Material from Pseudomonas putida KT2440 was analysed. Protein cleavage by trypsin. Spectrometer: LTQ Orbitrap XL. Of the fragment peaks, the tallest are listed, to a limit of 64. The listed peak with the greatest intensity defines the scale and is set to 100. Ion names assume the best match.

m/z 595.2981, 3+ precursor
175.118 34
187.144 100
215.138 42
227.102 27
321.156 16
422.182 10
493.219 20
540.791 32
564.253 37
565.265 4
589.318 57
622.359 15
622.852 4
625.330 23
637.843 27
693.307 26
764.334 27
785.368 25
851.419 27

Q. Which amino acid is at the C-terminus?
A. Arginine, symbol R.

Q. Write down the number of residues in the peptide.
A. It has 17 residues.

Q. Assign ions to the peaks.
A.
y(1): 175.118
y(3): 422.182
y(4): 493.219
y(5): 564.253
y(6): 693.307
y(7): 764.334
y(15)^2: 785.368
b(2): 215.138
a(2): 187.144

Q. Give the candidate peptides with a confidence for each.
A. TLLAAHDGLQAEAASC[Carbamidomethyl]R
Probability: 90%